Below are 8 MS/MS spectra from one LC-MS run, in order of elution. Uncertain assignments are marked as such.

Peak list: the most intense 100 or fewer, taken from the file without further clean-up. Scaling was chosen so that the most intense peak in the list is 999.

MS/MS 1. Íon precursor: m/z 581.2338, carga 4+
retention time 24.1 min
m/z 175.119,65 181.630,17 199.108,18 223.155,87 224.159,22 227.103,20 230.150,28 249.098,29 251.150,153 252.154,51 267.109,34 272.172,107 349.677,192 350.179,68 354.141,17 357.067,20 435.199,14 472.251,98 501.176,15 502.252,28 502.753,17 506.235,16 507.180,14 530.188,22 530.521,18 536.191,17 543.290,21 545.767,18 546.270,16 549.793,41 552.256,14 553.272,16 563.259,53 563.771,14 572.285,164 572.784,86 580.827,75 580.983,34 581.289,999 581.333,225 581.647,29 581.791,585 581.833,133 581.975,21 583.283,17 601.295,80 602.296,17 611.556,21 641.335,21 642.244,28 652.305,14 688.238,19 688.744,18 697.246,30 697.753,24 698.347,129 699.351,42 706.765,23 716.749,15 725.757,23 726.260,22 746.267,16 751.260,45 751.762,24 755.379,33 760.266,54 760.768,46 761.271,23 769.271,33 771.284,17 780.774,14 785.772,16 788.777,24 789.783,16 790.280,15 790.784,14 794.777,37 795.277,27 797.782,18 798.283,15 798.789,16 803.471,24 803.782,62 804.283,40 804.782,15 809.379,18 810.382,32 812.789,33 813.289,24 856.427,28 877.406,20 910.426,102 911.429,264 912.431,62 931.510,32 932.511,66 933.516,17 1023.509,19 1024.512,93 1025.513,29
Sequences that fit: {"EHSVAGAEEEGGSDGSSPEAEPR with a calcium ion in place of two protons (+37.947 Da) (unlocalised)": "90%"}
Peak identities:
ion	m/z
y1	175.119
internal-PE-CO	199.108
internal-PE	227.103
b2-H2O	249.098
b2	267.109
y2	272.172
y6++	349.677
y6++ iso1	350.179
b3	354.141
b4-H2O	435.199
y4	472.251
b5-H2O	506.235
b6-H2O	563.259
y5-H2O	583.283
y5	601.295
y5 iso1	602.296
y13++	642.244
b7	652.305
b14-H2O++	688.238
b14-H2O++ iso1	688.744
b14++	697.246
b14++ iso1	697.753
y6	698.347
y6 iso1	699.351
y14++	706.765
b15-H2O++	716.749
b15++	725.757
b15++ iso1	726.260
b16-H2O++	760.266
b16-H2O++ iso1	760.768
b16-H2O++ iso2	761.271
b16++	769.271
y15++	771.284
b17-H2O++	803.782
b17-H2O++ iso1	804.283
b17-H2O++ iso2	804.782
b17++	812.789
b17++ iso1	813.289
y9-H2O	911.429
y9-H2O iso1	912.431

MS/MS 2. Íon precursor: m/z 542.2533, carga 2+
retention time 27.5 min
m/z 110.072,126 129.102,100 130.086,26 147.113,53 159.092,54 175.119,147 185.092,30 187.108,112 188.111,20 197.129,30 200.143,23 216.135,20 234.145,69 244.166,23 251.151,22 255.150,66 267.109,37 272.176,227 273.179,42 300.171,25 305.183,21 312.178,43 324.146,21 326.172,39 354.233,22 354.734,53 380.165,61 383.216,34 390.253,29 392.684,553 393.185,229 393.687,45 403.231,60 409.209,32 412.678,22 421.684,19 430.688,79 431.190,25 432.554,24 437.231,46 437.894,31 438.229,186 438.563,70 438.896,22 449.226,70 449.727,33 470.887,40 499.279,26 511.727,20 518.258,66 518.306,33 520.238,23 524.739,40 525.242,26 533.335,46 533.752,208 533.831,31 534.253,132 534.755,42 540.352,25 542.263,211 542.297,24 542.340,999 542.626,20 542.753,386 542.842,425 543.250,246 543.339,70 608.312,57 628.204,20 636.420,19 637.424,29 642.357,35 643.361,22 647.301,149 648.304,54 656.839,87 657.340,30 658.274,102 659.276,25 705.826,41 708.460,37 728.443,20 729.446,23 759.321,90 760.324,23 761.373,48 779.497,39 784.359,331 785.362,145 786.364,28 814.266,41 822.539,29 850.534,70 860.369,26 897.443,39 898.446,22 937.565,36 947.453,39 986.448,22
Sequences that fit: {"PGAGC[Carbamidomethyl]SPGQPR": "30%"}
Peak identities:
ion	m/z
y1	175.119
y2	272.176
y2 iso1	273.179
y10	986.448

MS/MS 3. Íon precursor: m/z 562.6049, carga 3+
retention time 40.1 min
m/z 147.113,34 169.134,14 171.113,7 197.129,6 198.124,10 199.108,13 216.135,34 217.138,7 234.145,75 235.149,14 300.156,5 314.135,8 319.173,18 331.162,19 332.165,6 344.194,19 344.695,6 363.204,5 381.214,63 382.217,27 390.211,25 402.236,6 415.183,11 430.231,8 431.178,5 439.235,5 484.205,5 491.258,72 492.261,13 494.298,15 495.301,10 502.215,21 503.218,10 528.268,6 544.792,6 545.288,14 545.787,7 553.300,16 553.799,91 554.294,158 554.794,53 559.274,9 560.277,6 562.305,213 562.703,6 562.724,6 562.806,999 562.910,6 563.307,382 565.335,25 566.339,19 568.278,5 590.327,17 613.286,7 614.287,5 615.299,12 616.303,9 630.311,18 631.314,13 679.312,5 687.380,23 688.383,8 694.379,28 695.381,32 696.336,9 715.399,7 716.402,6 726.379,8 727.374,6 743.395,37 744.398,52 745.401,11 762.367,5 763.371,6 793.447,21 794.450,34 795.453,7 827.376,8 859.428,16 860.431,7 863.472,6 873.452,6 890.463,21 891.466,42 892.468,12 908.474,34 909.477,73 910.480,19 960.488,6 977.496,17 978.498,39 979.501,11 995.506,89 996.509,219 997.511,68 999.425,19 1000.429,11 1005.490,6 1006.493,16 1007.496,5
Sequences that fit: {"KFYEQMN[Deamidated]GPVTAGSR": "99%"}
Peak identities:
ion	m/z
y3	319.173
y7++	344.194
y7++ iso1	344.695
y4	390.211
b3	439.235
y5	491.258
y5 iso1	492.261
b4	568.278
y6	590.327
b5-NH3	679.312
y7	687.380
y7 iso1	688.383
b5	696.336
y8	744.398
y8 iso1	745.401
b6	827.376
y9	859.428
y9 iso1	860.431
b8	999.425
b8 iso1	1000.429

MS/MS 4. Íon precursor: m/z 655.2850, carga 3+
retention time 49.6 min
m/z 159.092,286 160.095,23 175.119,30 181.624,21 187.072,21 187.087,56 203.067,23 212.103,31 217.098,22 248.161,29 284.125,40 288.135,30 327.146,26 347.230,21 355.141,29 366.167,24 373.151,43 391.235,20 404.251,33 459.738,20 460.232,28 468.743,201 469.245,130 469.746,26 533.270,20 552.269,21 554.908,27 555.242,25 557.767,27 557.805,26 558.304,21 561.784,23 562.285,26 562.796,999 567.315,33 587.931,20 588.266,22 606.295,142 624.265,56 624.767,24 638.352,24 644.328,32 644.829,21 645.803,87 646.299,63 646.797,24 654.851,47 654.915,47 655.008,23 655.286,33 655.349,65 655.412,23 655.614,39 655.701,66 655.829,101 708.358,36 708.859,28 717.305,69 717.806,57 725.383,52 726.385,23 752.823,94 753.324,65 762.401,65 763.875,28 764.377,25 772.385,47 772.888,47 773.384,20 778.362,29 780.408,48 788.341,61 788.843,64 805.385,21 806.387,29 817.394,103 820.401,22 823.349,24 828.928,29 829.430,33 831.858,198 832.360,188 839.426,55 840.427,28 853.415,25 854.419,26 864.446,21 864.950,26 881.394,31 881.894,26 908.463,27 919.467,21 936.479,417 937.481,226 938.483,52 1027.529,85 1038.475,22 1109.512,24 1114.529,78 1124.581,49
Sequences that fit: {"DSVSAAWHTYDMDRD[Dehydrated]GR": "40%", "DSVSAAWHTYDMD[Dehydrated]RDGR": "40%"}
These differ only in where the modification sits.
Peak identities (first sequence):
ion	m/z
imm(W)	159.092
imm(W) iso1	160.095
y1	175.119
b2	203.067
b3-H2O	284.125
y6++	366.167
y14+++	554.908
y14+++ iso1	555.242
y15+++	587.931
y15+++ iso1	588.266
y10++	624.265
y10++ iso1	624.767
prec+++	655.286
prec+++ iso1	655.614
y11++	717.305
y11++ iso1	717.806
y12++	752.823
y12++ iso1	753.324
y13++	788.341
y13++ iso1	788.843
y14-NH3++	823.349
y14++	831.858
y14++ iso1	832.360
y15++	881.394
y15++ iso1	881.894

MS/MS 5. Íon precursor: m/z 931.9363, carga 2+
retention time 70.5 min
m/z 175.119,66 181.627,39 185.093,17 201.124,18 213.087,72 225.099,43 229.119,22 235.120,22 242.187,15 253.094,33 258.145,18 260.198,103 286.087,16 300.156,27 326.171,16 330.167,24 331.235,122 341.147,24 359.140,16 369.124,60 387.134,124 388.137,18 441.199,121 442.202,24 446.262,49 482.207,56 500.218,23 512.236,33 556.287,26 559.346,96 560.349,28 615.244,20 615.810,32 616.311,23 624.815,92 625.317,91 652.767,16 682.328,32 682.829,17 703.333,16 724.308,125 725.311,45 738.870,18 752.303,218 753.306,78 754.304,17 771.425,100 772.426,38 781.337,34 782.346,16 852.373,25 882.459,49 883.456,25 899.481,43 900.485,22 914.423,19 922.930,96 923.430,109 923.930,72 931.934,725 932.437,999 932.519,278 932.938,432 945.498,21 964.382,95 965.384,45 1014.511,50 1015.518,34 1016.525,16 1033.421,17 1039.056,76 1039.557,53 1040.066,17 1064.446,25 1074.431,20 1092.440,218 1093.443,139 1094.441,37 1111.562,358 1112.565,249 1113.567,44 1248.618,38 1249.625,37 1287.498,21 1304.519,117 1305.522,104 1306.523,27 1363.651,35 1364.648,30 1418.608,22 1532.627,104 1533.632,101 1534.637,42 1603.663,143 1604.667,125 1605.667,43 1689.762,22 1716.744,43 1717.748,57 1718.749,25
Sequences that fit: {"MN[Ammonia-loss]GTLDHPDQPDLDAIK": "70%"}
Peak identities:
ion	m/z
internal-PD-CO	185.093
internal-LD-CO	201.124
internal-PD	213.087
internal-DH-CO	225.099
internal-LD	229.119
internal-HP	235.120
y2-H2O	242.187
internal-DH	253.094
y2	260.198
b3	286.087
internal-LDA	300.156
internal-PDL	326.171
internal-TLD	330.167
y3	331.235
internal-PDQ	341.147
a4	359.140
b4-H2O	369.124
b4	387.134
b4 iso1	388.137
internal-PDLD	441.199
internal-PDLD iso1	442.202
y4	446.262
b5-H2O	482.207
b5	500.218
internal-PDLDA	512.236
y10++	556.287
y5	559.346
y5 iso1	560.349
b6	615.244
y11-H2O++	615.810
y11-H2O++ iso1	616.311
y11++	624.815
internal-PDLDAI	625.317
b12++	652.767
y12++	682.328
y12++ iso1	682.829
a7	724.308
a7 iso1	725.311
y13++	738.870
b7	752.303
b7 iso1	753.306
b7 iso2	754.304
y7	771.425
y7 iso1	772.426
y8-NH3	882.459
y8-NH3 iso1	883.456
y8	899.481
y8 iso1	900.485
prec-H2O++	922.930
prec-H2O++ iso1	923.430
prec-H2O++ iso2	923.930
prec++	931.934
prec++ iso1	932.437
prec++ iso2	932.938
b9	964.382
b9 iso1	965.384
y9	1014.511
y9 iso1	1015.518
y9 iso2	1016.525
a10	1064.446
b10-H2O	1074.431
b10	1092.440
b10 iso1	1093.443
b10 iso2	1094.441
y10	1111.562
y10 iso1	1112.565
y10 iso2	1113.567
y11	1248.618
y11 iso1	1249.625
b12-NH3	1287.498
b12	1304.519
b12 iso1	1305.522
b12 iso2	1306.523
y12	1363.651
y12 iso1	1364.648
b14	1532.627
b14 iso1	1533.632
b14 iso2	1534.637
b15	1603.663
b15 iso1	1604.667
b15 iso2	1605.667
b16	1716.744
b16 iso1	1717.748
b16 iso2	1718.749

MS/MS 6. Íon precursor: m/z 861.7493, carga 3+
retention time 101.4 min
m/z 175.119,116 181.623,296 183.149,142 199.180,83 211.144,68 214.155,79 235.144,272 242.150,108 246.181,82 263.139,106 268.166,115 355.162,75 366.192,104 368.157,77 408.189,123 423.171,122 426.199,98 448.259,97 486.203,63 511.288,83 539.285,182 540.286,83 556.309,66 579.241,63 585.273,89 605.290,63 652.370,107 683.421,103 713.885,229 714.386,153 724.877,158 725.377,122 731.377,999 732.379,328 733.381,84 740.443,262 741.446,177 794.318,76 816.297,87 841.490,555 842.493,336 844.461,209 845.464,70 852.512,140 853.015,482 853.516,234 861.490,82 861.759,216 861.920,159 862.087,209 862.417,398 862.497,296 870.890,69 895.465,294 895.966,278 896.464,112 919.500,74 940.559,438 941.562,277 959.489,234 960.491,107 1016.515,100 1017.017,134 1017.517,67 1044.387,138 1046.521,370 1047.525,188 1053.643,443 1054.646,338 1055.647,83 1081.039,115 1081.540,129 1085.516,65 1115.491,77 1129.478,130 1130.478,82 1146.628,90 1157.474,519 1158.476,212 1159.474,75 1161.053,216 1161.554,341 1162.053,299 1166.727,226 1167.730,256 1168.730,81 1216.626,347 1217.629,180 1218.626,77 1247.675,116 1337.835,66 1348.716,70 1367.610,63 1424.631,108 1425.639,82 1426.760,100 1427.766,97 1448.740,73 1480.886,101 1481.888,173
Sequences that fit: unassigned

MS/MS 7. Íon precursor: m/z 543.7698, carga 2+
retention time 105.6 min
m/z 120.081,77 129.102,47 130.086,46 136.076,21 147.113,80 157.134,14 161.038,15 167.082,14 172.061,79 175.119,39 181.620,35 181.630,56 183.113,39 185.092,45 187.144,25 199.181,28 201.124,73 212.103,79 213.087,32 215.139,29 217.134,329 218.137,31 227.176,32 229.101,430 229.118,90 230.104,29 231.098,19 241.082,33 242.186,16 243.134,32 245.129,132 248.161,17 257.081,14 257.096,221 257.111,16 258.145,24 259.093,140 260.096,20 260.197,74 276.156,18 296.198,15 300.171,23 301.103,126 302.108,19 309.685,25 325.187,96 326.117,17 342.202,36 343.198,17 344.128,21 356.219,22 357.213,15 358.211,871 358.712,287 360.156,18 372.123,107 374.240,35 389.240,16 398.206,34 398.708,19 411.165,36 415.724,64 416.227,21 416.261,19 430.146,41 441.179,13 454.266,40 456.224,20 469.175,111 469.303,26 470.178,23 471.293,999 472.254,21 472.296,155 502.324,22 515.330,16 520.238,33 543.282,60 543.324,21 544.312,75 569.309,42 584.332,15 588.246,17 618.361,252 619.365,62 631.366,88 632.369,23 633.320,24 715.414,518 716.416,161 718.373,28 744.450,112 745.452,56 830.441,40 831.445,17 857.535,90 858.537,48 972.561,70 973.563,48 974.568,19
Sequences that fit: {"C[Pyro-carbamidomethyl]LDPFPNLK": "75%"}
Peak identities:
ion	m/z
imm(F)	120.081
y1-H2O	129.102
y1-NH3	130.086
y1	147.113
internal-DP-CO	185.092
internal-LD-CO	201.124
internal-PN	212.103
internal-DP	213.087
internal-PF-CO	217.134
internal-PF-CO iso1	218.137
a2	229.101
internal-LD	229.118
a2 iso1	230.104
y2-H2O	242.186
internal-PF	245.129
b2	257.096
y2	260.197
y5++	309.685
internal-PNL	325.187
a3	344.128
y3-NH3	357.213
y6++	358.211
y6++ iso1	358.712
internal-DPF	360.156
b3	372.123
y3	374.240
y7++	415.724
y7++ iso1	416.227
a4	441.179
y4-NH3	454.266
internal-PFPN	456.224
b4	469.175
b4 iso1	470.178
y4	471.293
internal-FPNL	472.254
y4 iso1	472.296
internal-PFPNL	569.309
y5	618.361
y5 iso1	619.365
y6	715.414
y6 iso1	716.416
y7	830.441
y7 iso1	831.445

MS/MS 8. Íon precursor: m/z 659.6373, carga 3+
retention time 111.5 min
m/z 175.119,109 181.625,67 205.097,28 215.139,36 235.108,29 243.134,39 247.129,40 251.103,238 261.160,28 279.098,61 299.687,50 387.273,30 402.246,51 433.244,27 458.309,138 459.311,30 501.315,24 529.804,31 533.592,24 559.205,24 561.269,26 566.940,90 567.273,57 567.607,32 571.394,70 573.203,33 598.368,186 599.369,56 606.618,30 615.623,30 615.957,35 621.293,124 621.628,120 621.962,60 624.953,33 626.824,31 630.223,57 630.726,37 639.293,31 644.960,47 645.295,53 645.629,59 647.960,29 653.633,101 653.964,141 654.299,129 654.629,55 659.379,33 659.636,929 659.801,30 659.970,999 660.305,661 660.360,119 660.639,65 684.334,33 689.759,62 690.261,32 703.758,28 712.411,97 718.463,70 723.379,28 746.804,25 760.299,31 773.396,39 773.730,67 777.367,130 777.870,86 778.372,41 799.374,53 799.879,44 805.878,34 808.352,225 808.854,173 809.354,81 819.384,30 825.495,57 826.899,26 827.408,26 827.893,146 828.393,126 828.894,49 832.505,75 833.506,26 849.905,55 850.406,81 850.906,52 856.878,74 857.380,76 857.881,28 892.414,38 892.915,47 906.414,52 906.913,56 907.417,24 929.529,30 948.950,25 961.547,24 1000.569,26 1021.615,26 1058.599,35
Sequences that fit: {"DYTGEDVTPENFLAVLR plus a calcium ion in place of two protons (+37.947 Da), site not determined": "90%"}
Peak identities:
ion	m/z
y1	175.119
a2	251.103
b2	279.098
y3	387.273
y4	458.309
y4 iso1	459.311
y9++	529.804
y15+++	566.940
y15+++ iso1	567.273
y15+++ iso2	567.607
y5	571.394
y16+++	621.293
y16+++ iso1	621.628
y16+++ iso2	621.962
prec-H2O+++	653.633
prec-NH3+++	653.964
prec-NH3+++ iso1	654.299
prec-NH3+++ iso2	654.629
prec+++	659.636
prec+++ iso1	659.970
prec+++ iso2	660.305
prec+++ iso3	660.639
y6	718.463
y14++	799.374
y14++ iso1	799.879
y7	832.505
y7 iso1	833.506
y15++	849.905
y15++ iso1	850.406
y15++ iso2	850.906
y8	961.547
y9	1058.599

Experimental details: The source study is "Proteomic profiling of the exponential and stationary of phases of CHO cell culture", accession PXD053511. The origin of the sample is Cricetulus griseus. Proteins were subjected to digestion with trypsin. Data were collected with HCD fragmentation on Orbitrap Eclipse.